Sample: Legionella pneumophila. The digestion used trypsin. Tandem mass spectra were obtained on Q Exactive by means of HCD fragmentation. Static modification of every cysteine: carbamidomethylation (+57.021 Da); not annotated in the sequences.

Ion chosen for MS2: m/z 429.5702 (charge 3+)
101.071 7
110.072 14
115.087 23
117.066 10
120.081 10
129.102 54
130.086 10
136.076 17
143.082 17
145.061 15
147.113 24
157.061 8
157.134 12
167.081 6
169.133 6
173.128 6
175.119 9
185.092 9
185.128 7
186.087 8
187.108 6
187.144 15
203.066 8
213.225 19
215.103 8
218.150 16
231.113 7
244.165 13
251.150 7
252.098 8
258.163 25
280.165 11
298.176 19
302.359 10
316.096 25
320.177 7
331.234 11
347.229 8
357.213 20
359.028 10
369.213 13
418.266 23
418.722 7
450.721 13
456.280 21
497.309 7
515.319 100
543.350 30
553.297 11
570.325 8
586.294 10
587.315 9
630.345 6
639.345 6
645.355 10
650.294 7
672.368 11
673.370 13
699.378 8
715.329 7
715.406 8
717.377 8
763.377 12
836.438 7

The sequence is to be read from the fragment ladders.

Precursor m/z 429.5702 at 3+ works out to 1285.689 Da neutral mass.

Reading from the C-terminal end, the y series starts at water plus a proton (19.018):
y1 147.113: +128.095 = K
y2 218.150: +71.037 = A
y3 331.234: +113.084 = L/I
y4 418.266: +87.032 = S
y5 515.319: +97.053 = P
y6 630.345: +115.026 = D
y7 717.377: +87.032 = S
MH+ exceeds the last y ion by 569.32, corresponding to unidentified residues

b fragments, read from the N-terminus, starting with one proton (1.007):
b(n) 357.213: +356.206 = unidentified residues
b(n) 456.280: +99.067 = V
b(n) 570.325: +114.045 = N

Reading, N- to C-terminus: {356.206}VNSDPSLAK (unresolved stretches are given as masses). Each L may be isoleucine.

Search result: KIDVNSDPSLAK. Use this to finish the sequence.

Gap 356.206 -> KID (356.206)
Peptide mass: 1285.688 Da (calculated).

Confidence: 0.99
Interpreted peaks:
147.113,y1 +K
218.150,y2 +A
331.234,y3 +L
418.266,y4 +S
515.319,y5 +P
258.163,y5++
630.345,y6 +D
717.377,y7 +S
357.213,b3 +KID
456.280,b4 +V
570.325,b5 +N
129.102,y1-H2O
130.086,y1-NH3
497.309,y5-H2O
553.297,b5-NH3
639.345,b6-H2O
320.177,b6-H2O++
280.165,PSL-H2O internal
298.176,PSL internal
369.213,PSLA internal